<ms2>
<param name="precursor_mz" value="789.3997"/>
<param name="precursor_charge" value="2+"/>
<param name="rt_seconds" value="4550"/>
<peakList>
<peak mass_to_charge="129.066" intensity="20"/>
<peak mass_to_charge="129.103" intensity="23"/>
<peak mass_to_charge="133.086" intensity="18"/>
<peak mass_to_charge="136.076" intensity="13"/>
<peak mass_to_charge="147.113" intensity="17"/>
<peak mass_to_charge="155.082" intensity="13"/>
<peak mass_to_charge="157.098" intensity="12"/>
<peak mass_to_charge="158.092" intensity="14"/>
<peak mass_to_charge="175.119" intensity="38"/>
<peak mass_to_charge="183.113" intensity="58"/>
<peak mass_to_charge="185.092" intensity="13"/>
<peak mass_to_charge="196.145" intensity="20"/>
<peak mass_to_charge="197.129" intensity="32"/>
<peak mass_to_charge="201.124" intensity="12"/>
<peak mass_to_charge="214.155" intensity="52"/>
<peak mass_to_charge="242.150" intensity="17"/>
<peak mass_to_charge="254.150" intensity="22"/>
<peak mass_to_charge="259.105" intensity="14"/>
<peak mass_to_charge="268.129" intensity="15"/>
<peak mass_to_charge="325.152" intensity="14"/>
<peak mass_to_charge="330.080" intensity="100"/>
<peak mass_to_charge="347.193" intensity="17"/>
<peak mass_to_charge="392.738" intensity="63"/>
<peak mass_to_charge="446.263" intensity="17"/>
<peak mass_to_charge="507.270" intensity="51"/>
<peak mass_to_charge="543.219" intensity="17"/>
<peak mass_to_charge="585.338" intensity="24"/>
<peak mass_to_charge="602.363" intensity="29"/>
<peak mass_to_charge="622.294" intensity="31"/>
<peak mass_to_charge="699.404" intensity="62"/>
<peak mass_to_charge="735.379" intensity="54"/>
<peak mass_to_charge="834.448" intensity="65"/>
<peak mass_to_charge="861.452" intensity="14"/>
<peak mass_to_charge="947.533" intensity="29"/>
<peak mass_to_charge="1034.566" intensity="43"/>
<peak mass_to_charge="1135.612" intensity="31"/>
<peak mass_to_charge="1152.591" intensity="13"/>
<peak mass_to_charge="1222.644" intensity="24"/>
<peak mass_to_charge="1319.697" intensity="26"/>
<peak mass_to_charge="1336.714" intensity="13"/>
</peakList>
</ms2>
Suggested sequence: SGNPSTSLVLDQFGR
ID confidence: secure, 99%
Other contenders: -
Modifications: none
Molecular formula: C67H108N20O24
Monoisotopic mass: 1576.7845 Da
Precursor mass error: +0.2 ppm
Share of listed intensity explained: 36%
Backbone bonds with an ion: 10 of 14
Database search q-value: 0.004
Taxon: Mycolicibacterium smegmatis
Termini: one end was not made by the enzyme
Peak labels:
- 175.119: y1
- 507.270: y4
- 622.294: y5
- 735.379: y6
- 834.448: y7
- 947.533: y8
- 1034.566: y9
- 1135.612: y10
- 1222.644: y11
- 1319.697: y12
- 259.105: b3
- 158.092: y1-NH3

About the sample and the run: The sample was taken from Mycolicibacterium smegmatis MC2 155. Sample details: strain: MC2155; treatment: anti-FLAG co-immunoprecipitation. The protease used was trypsin. Spectra were acquired on Q Exactive.